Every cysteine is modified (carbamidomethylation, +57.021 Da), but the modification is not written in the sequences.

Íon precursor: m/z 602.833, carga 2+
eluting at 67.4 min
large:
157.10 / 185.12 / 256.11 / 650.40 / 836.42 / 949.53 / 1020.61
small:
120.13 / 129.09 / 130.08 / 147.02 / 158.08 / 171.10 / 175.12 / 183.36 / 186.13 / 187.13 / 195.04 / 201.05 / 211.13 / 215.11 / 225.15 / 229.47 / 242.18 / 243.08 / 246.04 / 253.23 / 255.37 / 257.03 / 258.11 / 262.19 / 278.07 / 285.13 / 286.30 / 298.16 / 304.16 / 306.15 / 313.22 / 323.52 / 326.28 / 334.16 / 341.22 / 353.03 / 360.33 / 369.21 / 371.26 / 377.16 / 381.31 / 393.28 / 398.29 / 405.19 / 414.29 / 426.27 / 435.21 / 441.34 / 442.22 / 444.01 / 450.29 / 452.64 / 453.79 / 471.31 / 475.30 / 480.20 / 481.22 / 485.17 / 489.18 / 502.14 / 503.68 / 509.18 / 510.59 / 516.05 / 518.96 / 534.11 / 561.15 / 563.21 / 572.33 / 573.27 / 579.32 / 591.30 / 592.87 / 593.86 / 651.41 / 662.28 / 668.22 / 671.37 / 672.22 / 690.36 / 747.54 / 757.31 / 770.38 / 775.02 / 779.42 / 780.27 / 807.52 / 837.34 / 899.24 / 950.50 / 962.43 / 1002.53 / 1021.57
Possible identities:
  AIALGEAEGFVK | confident, 99%
Monoisotopic mass: 1203.6499 Da | Explained intensity: 76% | Bonds covered: 9 of 11 | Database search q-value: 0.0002 | Precursor neutral mass: 1203.651 Da | Order not fixed by the main ion series: A1-I2, F10-V11
Labelled peaks: 157.10 = a2; 185.12 = b2; 836.42 = y8; 256.11 = b3; 1020.61 = y10; 949.53 = y9; 650.40 = y6; 450.29 = y4; 837.34 = y8 M+1; 1021.57 = y10 M+1; 779.42 = y7; 579.32 = y5; 341.22 = a4; 393.28 = y3; 950.50 = y9 M+1; 147.02 = y1; 398.29 = a5; 369.21 = b4; 651.41 = y6 M+1; 129.09 = y1-H2O; 475.30 = y9++; 593.86 = precursor-H2O++; 780.27 = y7 M+1

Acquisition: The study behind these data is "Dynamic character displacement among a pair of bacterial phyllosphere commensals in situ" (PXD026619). The study covers Rhizobium sp. Leaf68 and Sphingomonas sp. Leaf257. Digestion: trypsin. Fragmentation by HCD; spectra measured on Orbitrap Fusion. Low-resolution MS/MS; allow 0.5 m/z on fragment masses.